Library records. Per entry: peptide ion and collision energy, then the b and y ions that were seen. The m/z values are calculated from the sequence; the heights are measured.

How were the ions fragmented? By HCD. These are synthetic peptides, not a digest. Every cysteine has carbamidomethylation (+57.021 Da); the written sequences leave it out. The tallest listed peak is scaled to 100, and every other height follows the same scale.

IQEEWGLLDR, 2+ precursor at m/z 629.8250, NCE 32
> pk 175.119 19 = y1
> pk 242.150 36 = b2
> pk 290.146 7 = y2
> pk 371.193 9 = b3
> pk 380.211 2 = y6^2
> pk 403.230 12 = y3
> pk 500.235 4 = b4
> pk 516.314 6 = y4
> pk 573.336 37 = y5
> pk 759.415 39 = y6
> pk 888.457 30 = y7
> pk 1017.500 100 = y8
> pk 1145.559 9 = y9

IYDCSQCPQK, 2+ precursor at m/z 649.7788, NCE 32
> pk 147.113 6 = y1
> pk 275.171 3 = y2
> pk 277.155 16 = b2
> pk 372.224 51 = y3
> pk 392.182 8 = b3
> pk 454.192 5 = y7^2
> pk 532.255 20 = y4
> pk 593.237 4 = y9^2
> pk 660.313 8 = y5
> pk 747.345 26 = y6
> pk 907.376 33 = y7
> pk 1022.403 100 = y8
> pk 1185.466 30 = y9

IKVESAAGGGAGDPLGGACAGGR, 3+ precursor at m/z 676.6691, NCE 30
> pk 175.119 2 = y1
> pk 232.140 1 = y2
> pk 242.186 5 = b2
> pk 260.618 3 = y5^2
> pk 289.162 6 = y3
> pk 296.137 1 = y6^2
> pk 324.648 1 = y7^2
> pk 341.255 2 = b3
> pk 353.158 1 = y8^2
> pk 360.199 8 = y4
> pk 378.716 1 = b8^2
> pk 407.227 1 = b9^2
> pk 409.701 2 = y9^2
> pk 435.738 2 = b10^2
> pk 458.227 66 = y10^2
> pk 470.297 3 = b4
> pk 471.256 1 = b11^2
> pk 499.767 1 = b12^2
> pk 515.740 2 = y11^2
> pk 520.230 13 = y5
> pk 557.280 9 = b13^2
> pk 591.267 8 = y6
> pk 605.807 2 = b14^2
> pk 608.280 1 = y14^2
> pk 628.366 4 = b6
> pk 636.791 1 = y15^2
> pk 648.288 24 = y7
> pk 662.349 1 = b15^2
> pk 665.302 1 = y16^2
> pk 690.859 1 = b16^2
> pk 699.404 6 = b7
> pk 705.310 100 = y8
> pk 719.370 1 = b17^2
> pk 756.425 2 = b8
> pk 813.446 3 = b9
> pk 818.394 17 = y9
> pk 870.468 7 = b10
> pk 915.447 32 = y10
> pk 941.505 4 = b11
> pk 998.527 3 = b12
> pk 1030.474 2 = y11
> pk 1087.495 3 = y12
> pk 1113.553 28 = b13
> pk 1210.606 1 = b14
> pk 1323.690 1 = b15

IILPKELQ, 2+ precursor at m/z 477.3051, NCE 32
> pk 147.076 12 = y1
> pk 227.175 74 = b2
> pk 260.160 3 = y2
> pk 307.679 10 = y5^2
> pk 340.259 3 = b3
> pk 364.221 5 = y6^2
> pk 389.203 2 = y3
> pk 517.298 13 = y4
> pk 614.351 100 = y5
> pk 694.450 4 = b6
> pk 727.435 69 = y6
> pk 807.534 1 = b7
> pk 840.519 6 = y7

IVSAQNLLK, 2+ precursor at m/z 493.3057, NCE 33
> pk 147.113 9 = y1
> pk 213.160 23 = b2
> pk 244.166 1 = y4^2
> pk 260.197 5 = y2
> pk 300.192 3 = b3
> pk 373.281 5 = y3
> pk 387.229 1 = y7^2
> pk 436.764 2 = y8^2
> pk 487.324 8 = y4
> pk 499.287 1 = b5
> pk 613.330 2 = b6
> pk 615.382 9 = y5
> pk 686.420 12 = y6
> pk 726.414 1 = b7
> pk 773.452 100 = y7
> pk 872.520 21 = y8